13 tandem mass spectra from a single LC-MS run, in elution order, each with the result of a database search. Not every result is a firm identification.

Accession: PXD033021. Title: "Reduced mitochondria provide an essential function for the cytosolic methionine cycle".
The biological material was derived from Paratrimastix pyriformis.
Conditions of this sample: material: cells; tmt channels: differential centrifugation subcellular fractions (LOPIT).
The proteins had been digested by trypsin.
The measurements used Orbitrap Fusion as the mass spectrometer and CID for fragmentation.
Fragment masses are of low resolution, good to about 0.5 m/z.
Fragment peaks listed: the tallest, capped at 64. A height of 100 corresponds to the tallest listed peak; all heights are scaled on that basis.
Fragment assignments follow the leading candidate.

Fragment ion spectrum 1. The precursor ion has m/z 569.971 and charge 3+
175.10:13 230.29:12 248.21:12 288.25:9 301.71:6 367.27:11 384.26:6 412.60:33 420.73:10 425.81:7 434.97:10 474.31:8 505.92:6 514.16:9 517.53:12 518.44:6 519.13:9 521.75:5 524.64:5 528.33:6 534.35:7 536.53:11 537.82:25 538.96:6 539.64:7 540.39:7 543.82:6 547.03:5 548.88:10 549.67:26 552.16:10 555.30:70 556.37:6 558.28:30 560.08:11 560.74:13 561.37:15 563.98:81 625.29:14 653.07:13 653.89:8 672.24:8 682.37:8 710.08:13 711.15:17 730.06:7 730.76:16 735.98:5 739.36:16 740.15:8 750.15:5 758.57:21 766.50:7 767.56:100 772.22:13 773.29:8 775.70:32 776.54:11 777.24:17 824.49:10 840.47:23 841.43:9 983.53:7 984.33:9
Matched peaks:
175.10	y_1
474.31	y_4
672.24	y_6
840.47	y_8
420.73	y_8^2
539.64	y_10^2
682.37	y_12^2
384.26	b_4^2
434.97	b_5^2
519.13	b_7^2
412.60	b_9^3
710.08	b_11^2
758.57	b_12-H2O^2
739.36	a_4
767.56	b_12^2 or b_4
563.98	p-H2O^3
841.43	y_8 M+1
Assignment: [TMT6plex]-DREHTPATPALDR (99%)
Bond coverage: 8 of 12
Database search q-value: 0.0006
Taxon: Paratrimastix pyriformis

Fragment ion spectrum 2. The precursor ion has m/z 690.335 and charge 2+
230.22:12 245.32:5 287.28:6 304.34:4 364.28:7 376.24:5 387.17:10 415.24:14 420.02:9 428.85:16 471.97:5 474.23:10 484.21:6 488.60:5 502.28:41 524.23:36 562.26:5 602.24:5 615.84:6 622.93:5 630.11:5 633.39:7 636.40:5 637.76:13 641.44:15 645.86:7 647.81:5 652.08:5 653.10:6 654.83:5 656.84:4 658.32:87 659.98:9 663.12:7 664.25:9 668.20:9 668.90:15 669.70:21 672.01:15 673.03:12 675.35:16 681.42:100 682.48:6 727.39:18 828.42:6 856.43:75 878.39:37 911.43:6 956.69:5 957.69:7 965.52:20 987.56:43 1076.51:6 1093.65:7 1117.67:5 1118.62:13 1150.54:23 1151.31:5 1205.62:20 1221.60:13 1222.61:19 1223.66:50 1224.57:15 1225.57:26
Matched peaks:
524.23	y_4
878.39	y_7
965.52	y_8
287.28	b_1
415.24	b_2
502.28	b_3
727.39	b_5
856.43	b_6
987.56	b_7
1118.62	b_8
1205.62	b_9
376.24	y_3-NH3
1076.51	y_9-NH3
484.21	b_3-H2O
387.17	a_2
828.42	a_6
474.23	a_3 or y_8-H2O^2
681.42	p-H2O^2
Assignment: [TMT6plex]-GQSPQEMMSR (99%)
Bond coverage: 8 of 9
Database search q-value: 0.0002
Taxon: Paratrimastix pyriformis

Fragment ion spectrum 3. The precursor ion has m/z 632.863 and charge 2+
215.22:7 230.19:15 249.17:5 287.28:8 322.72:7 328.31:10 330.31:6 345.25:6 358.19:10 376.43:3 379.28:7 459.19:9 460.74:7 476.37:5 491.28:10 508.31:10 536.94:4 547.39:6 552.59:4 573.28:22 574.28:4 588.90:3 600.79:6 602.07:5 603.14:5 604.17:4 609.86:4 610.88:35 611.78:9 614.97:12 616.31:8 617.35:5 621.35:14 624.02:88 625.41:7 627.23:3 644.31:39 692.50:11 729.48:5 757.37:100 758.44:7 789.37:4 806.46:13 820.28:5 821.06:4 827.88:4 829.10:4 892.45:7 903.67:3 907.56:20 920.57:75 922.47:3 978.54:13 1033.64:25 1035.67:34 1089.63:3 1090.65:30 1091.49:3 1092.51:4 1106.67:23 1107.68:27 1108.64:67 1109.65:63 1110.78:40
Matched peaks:
345.25	y_3
508.31	y_4
621.35	y_5
692.50	y_6
806.46	y_7
907.56	y_8
978.54	y_9
287.28	b_1
358.19	b_2
459.19	b_3
573.28	b_4
644.31	b_5
757.37	b_6
920.57	b_7
1033.64	b_8
1090.65	b_9
215.22	y_2-NH3
491.28	y_4-NH3
789.37	y_7-NH3
330.31	a_2
729.48	a_6
624.02	p-H2O^2
574.28	b_4 M+1
758.44	b_6 M+1
1091.49	b_9 M+1
Assignment: [TMT6plex]-GATNALYLGR (99%)
Bond coverage: 9 of 9
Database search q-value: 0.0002
Taxon: Paratrimastix pyriformis

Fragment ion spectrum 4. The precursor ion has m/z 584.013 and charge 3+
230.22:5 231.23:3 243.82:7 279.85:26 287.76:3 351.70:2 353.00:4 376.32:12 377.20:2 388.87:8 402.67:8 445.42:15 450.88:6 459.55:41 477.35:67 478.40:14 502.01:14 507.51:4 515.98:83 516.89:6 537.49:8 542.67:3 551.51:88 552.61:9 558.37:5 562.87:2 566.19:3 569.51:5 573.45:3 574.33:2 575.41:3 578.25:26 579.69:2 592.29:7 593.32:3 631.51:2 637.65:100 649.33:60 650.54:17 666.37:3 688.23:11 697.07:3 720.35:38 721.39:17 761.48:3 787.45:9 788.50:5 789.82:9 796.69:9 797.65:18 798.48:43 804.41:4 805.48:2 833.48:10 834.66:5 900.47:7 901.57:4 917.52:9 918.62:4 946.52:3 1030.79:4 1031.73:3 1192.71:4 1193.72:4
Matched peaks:
376.32	y_1
477.35	y_2
592.29	y_3
649.33	y_4
720.35	y_5
833.48	y_6
946.52	y_7
1192.71	y_9
558.37	b_3
279.85	b_3^2
804.41	b_5
402.67	b_5^2
917.52	b_6
459.55	b_6^2
515.98	b_7^2
551.51	b_8^2
637.65	b_10^2
787.45	b_5-NH3
900.47	b_6-NH3
688.23	b_11^2 or b_4-NH3
578.25	p-H2O^3
377.20	y_1 M+1
478.40	y_2 M+1
593.32	y_3 M+1
721.39	y_5 M+1
788.50	b_5-NH3 M+1
805.48	b_5 M+1
834.66	y_6 M+1
901.57	b_6-NH3 M+1
918.62	b_6 M+1
Assignment: [TMT6plex]-GRDFVLLAGDTK[TMT6plex] (99%)
Bond coverage: 8 of 11
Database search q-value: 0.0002
Taxon: Paratrimastix pyriformis

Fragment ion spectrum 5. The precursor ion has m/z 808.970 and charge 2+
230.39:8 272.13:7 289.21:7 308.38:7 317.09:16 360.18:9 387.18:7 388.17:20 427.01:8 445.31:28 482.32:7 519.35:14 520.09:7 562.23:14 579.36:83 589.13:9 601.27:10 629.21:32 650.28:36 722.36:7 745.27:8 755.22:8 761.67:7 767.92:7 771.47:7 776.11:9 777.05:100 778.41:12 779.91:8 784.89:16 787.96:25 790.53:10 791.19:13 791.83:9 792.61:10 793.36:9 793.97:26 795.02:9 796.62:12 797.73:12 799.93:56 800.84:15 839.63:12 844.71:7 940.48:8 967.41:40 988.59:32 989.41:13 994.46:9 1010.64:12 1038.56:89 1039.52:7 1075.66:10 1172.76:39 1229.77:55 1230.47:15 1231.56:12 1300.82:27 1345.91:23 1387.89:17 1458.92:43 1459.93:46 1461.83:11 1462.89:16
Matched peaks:
272.13	y_2
482.32	y_4
579.36	y_5
650.28	y_6
778.41	y_7
988.59	y_9
1075.66	y_10
1172.76	y_11
1229.77	y_12
1300.82	y_13
317.09	b_1
388.17	b_2
445.31	b_3
629.21	b_5
839.63	b_7
967.41	b_8
1038.56	b_9
1345.91	b_12
562.23	y_5-NH3
427.01	b_3-H2O
289.21	a_1
360.18	a_2
601.27	a_5
799.93	p-H2O^2
989.41	y_9 M+1
1039.52	b_9 M+1
Assignment: [TMT6plex]-SAGPSPLQAPPLPR (99%)
Bond coverage: 10 of 13
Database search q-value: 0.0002
Taxon: Paratrimastix pyriformis

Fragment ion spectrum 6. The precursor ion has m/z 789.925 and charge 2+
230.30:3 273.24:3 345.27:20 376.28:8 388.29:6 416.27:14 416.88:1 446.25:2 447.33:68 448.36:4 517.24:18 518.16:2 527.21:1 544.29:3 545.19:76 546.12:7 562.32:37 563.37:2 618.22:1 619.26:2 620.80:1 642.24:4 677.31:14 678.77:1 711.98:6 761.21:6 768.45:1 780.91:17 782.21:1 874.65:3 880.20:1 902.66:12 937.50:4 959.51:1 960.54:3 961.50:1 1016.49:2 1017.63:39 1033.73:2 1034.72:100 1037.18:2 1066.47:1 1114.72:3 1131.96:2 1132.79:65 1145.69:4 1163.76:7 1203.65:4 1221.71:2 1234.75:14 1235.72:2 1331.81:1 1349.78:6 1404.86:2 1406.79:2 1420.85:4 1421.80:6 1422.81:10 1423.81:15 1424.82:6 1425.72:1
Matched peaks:
376.28	y_1
447.33	y_2
562.32	y_3
677.31	y_4
937.50	y_6
1034.72	y_7
1163.76	y_8
1234.75	y_9
345.27	b_1
416.27	b_2
545.19	b_3
642.24	b_4
902.66	b_6
1017.63	b_7
1132.79	b_8
1203.65	b_9
544.29	y_3-H2O
1016.49	y_7-H2O
1145.69	y_8-H2O
1114.72	b_8-H2O
388.29	a_2
517.24	a_3
874.65	a_6
780.91	p-H2O^2
448.36	y_2 M+1
546.12	b_3 M+1
563.37	y_3 M+1
1235.72	y_9 M+1
Assignment: [TMT6plex]-DAEPFIDDAK[TMT6plex] (99%)
Bond coverage: 8 of 9
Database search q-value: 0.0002
Taxon: Paratrimastix pyriformis

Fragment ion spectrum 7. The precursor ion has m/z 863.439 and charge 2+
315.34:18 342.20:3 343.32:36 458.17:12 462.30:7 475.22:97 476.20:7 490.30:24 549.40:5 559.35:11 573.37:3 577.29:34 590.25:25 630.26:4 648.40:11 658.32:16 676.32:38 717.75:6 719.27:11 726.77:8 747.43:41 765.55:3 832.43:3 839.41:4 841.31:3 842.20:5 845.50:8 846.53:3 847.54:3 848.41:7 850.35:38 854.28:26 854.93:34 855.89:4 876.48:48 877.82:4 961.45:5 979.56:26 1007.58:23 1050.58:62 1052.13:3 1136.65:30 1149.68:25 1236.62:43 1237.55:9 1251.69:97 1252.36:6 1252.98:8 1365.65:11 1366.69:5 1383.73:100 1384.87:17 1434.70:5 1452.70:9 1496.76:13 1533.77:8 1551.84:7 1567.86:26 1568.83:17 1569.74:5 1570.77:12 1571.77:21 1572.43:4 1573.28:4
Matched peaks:
475.22	y_4
590.25	y_5
719.27	y_6
850.35	y_7
979.56	y_8
1050.58	y_9
1149.68	y_10
1236.62	y_11
1383.73	y_12
343.32	b_1
490.30	b_2
577.29	b_3
676.32	b_4
747.43	b_5
876.48	b_6
1007.58	b_7
1136.65	b_8
1251.69	b_9
1365.65	b_10
1452.70	b_11
1551.84	b_12
458.17	y_4-NH3
573.37	y_5-NH3
832.43	y_7-H2O
961.45	y_8-H2O
559.35	b_3-H2O
658.32	b_4-H2O
1434.70	b_11-H2O
1533.77	b_12-H2O
315.34	a_1
462.30	a_2
549.40	a_3
648.40	a_4
854.93	p-H2O^2
476.20	y_4 M+1
1237.55	y_11 M+1
1384.87	y_12 M+1
Assignment: [TMT6plex]-IFSVAEMEDNSVR (99%)
Bond coverage: 12 of 12
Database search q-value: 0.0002
Taxon: Paratrimastix pyriformis

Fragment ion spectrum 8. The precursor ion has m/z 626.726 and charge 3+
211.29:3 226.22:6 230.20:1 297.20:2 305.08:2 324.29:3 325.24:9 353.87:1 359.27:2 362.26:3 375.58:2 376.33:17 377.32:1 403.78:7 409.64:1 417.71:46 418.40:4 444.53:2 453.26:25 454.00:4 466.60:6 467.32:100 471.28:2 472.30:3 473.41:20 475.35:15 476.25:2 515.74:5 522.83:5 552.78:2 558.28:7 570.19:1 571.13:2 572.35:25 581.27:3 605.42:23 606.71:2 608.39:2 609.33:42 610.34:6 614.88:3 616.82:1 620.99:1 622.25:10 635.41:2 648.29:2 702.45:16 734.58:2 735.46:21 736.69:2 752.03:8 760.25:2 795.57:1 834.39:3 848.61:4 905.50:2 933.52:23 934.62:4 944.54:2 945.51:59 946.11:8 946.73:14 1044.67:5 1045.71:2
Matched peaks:
376.33	y_1
475.35	y_2
622.25	y_3
735.46	y_4
848.61	y_5
945.51	y_6
473.41	y_6^2
1044.67	y_7
522.83	y_7^2
635.41	y_9^2
472.30	b_2
609.33	b_3
834.39	b_5
417.71	b_5^2
933.52	b_6
467.32	b_6^2
515.74	b_7^2
572.35	b_8^2
702.45	b_10^2
752.03	b_11^2
605.42	y_3-NH3
581.27	a_3
377.32	y_1 M+1
476.25	y_2 M+1
610.34	b_3 M+1
934.62	b_6 M+1
1045.71	y_7 M+1
Assignment: [TMT6plex]-ELHPQVPIIFVK[TMT6plex] (99%)
Bond coverage: 9 of 11
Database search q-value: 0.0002
Taxon: Paratrimastix pyriformis

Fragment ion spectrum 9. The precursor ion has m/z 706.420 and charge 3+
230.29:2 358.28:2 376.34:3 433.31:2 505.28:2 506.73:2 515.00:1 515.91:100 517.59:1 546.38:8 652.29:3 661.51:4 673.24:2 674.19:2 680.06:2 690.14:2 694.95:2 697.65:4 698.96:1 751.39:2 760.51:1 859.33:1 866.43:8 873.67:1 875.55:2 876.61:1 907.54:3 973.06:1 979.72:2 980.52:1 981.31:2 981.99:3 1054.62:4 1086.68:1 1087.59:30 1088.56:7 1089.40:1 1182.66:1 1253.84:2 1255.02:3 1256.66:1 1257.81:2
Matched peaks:
376.34	y_1
515.91	y_5^2
673.24	b_3
1087.59	b_6
358.28	y_1-H2O
1088.56	b_6 M+1
Assignment: [TMT6plex]-WQEWLDPSIK[TMT6plex]K[TMT6plex] (80%)

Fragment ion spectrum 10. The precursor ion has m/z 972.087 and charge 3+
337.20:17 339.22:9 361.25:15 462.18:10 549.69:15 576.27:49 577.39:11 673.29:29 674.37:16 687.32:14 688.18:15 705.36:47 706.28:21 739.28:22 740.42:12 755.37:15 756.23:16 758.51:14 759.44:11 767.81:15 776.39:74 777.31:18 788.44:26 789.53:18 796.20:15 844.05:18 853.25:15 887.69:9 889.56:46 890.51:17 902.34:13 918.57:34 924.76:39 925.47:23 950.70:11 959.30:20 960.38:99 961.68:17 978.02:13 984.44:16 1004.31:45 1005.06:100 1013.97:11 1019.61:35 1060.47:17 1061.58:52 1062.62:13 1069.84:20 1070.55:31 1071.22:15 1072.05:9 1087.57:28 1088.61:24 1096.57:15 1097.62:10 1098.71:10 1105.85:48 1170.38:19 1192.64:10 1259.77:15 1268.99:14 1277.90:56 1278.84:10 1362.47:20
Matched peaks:
361.25	y_2
462.18	y_3
705.36	y_5
776.39	y_6
889.56	y_7
960.38	y_8
1061.58	y_9
1192.64	y_10
739.28	b_3
796.20	b_4
959.30	b_5
1087.57	b_6
978.02	b_14^2
1069.84	b_16^2
1105.85	b_17^2
1277.90	b_20^2
687.32	y_5-H2O
918.57	b_13-H2O^2
1004.31	b_15-H2O^2
1096.57	b_17-H2O^2
576.27	y_4 or b_2
1170.38	y_20^2 or b_18^2
706.28	y_5 M+1
740.42	b_3 M+1
777.31	y_6 M+1
890.51	y_7 M+1
1062.62	y_9 M+1
Assignment: [TMT6plex]-C[Carbamidomethyl]WYGYQGDDC[Carbamidomethyl]STMTALAENTWR (99%)
Bond coverage: 12 of 21
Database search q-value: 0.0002
Taxon: Paratrimastix pyriformis

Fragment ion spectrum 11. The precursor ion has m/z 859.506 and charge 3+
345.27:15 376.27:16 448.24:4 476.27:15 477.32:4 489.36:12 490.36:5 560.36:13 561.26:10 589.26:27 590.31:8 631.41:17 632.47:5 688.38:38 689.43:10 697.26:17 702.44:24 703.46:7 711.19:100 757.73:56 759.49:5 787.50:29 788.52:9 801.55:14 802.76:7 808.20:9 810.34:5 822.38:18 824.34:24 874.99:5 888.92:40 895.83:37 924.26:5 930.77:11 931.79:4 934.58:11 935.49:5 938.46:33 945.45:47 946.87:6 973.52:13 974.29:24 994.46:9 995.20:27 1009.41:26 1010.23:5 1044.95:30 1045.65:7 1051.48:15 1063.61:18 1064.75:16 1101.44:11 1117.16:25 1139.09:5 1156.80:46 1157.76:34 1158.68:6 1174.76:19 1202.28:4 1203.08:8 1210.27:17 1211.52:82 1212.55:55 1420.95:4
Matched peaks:
376.27	y_1
489.36	y_2
560.36	y_3
631.41	y_4
702.44	y_5
801.55	y_6
930.77	y_7
1156.80	y_9
757.73	y_10^2
822.38	y_11^2
895.83	y_12^2
945.45	y_13^2
994.46	y_14^2
1051.48	y_15^2
1117.16	y_16^2
345.27	b_1
476.27	b_2
589.26	b_3
688.38	b_4
787.50	b_5
934.58	b_6
1063.61	b_7
1420.95	b_8
711.19	b_8^2
824.34	b_10^2
888.92	b_11^2
938.46	b_12^2
973.52	b_13^2
1009.41	b_14^2
1044.95	b_15^2
1101.44	b_16^2
1045.65	b_7-H2O
448.24	a_2
477.32	b_2 M+1
490.36	y_2 M+1
590.31	b_3 M+1
632.47	y_4 M+1
689.43	b_4 M+1
703.46	y_5 M+1
788.52	b_5 M+1
931.79	y_7 M+1
935.49	b_6 M+1
1157.76	y_9 M+1
Assignment: [TMT6plex]-DMLVVFEK[TMT6plex]PEEVAAALK[TMT6plex] (99%)
Bond coverage: 15 of 16
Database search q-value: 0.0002
Taxon: Paratrimastix pyriformis

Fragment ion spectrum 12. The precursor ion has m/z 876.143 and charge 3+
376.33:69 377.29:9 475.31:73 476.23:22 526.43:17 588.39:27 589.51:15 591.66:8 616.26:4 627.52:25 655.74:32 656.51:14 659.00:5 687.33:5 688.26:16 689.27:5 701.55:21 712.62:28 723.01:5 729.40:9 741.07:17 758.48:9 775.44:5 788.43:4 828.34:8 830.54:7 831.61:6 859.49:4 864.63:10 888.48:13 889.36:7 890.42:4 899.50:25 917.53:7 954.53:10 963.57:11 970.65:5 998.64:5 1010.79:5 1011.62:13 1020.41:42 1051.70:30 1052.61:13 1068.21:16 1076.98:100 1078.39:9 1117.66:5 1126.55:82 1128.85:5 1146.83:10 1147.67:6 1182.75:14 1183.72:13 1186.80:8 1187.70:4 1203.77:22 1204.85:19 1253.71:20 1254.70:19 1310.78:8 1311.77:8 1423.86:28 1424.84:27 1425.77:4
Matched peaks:
376.33	y_1
475.31	y_2
588.39	y_3
701.55	y_4
830.54	y_5
1146.83	y_8
1203.77	y_9
659.00	y_10^2
687.33	y_11^2
723.01	y_12^2
788.43	y_13^2
688.26	b_4
775.44	b_5
888.48	b_6
1051.70	b_7
1182.75	b_8
1253.71	b_9
627.52	b_9^2
1310.78	b_10
655.74	b_10^2
1423.86	b_11
712.62	b_11^2
741.07	b_12^2
963.57	b_16^2
1020.41	b_17^2
1126.55	b_19^2
1186.80	y_9-NH3
954.53	b_16-H2O^2
1076.98	b_18^2 or y_18^2
377.29	y_1 M+1
476.23	y_2 M+1
689.27	b_4 M+1
889.36	b_6 M+1
1052.61	b_7 M+1
1147.67	y_8 M+1
1187.70	y_9-NH3 M+1
1204.85	y_9 M+1
1254.70	b_9 M+1
1311.77	b_10 M+1
1424.84	b_11 M+1
Assignment: [TMT6plex]-DETLSLYMAGIGDNSELIVK[TMT6plex] (99%)
Bond coverage: 14 of 19
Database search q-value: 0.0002
Taxon: Paratrimastix pyriformis

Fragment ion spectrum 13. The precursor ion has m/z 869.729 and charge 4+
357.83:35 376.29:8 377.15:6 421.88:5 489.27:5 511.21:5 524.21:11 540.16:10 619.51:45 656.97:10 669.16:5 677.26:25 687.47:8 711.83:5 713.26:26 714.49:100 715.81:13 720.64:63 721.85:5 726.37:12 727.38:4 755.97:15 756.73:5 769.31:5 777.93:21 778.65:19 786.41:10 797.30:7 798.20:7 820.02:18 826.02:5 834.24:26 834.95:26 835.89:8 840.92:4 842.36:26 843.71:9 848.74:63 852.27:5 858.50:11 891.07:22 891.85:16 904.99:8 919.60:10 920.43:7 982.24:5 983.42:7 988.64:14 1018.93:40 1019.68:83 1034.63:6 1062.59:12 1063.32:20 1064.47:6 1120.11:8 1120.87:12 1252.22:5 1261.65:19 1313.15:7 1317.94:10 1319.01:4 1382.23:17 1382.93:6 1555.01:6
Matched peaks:
376.29	y_1
489.27	y_2
714.49	y_4
357.83	y_4^2
842.36	y_5
421.88	y_5^2
619.51	y_9^2
677.26	y_10^2
720.64	y_11^2
755.97	y_12^2
820.02	y_13^2
848.74	y_14^2
904.99	y_15^2
540.16	b_2
687.47	b_3
786.41	b_4
988.64	b_6
656.97	b_9^2
1555.01	b_11
777.93	b_11^2
891.07	b_13^2
919.60	b_14^2
983.42	b_15^2
1018.93	b_16^2
1062.59	b_17^2
1120.11	b_18^2
1317.94	b_22^2
1252.22	b_21-H2O^2
Assignment: [TMT6plex]-FYFVSDPNLLEILGQASDPNAIQPQLK[TMT6plex] (99%)
Bond coverage: 17 of 26
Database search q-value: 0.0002
Taxon: Paratrimastix pyriformis